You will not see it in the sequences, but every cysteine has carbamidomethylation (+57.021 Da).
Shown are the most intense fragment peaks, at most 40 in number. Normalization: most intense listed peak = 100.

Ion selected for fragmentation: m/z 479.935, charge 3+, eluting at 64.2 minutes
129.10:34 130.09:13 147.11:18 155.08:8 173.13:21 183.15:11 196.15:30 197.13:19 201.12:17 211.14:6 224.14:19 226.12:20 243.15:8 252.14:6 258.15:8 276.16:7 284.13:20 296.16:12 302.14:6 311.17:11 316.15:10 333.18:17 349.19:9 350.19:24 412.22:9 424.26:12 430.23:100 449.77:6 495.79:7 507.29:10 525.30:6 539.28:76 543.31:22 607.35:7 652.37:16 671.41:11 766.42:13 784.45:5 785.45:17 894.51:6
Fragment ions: 147.11 (y1); 276.16 (y2); 333.18 (y3); 430.23 (y4); 543.31 (y5); 671.41 (y6); 785.45 (y7); 449.77 (y8++); 507.29 (y9++); 607.35 (y11++); 129.10 (y1-H2O); 130.09 (y1-NH3); 258.15 (y2-H2O); 316.15 (y3-NH3); 412.22 (y4-H2O); 525.30 (y5-H2O); 495.79 (b9-H2O++); 197.13 (a2); 155.08 (int PG); 173.13 (int LS-CO); 183.15 (int LP-CO); 201.12 (int LS); 211.14 (int LP); 243.15 (int NK); 284.13 (int PGE)
ID: [Gln->pyro-Glu]-QLSLDINKLPGEK (confidence 0.99)
Theoretical neutral mass: 1436.7875 Da
Share of listed intensity explained: 61%
Bond coverage: 10 of 12
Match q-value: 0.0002
Observed mass: 1436.783 Da
Order not fixed by the main ion series: Q1-L2, S3-L4

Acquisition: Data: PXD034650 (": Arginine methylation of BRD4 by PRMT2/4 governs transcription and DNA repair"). organism=Homo sapiens. Sample conditions: strain: HEK293T; material: Myc-BRD4 immunoprecipitate gel band; genotype: overexpression of Myc-BRD4. enzyme=trypsin. Fragmentation by HCD; spectra measured on Orbitrap Fusion Lumos.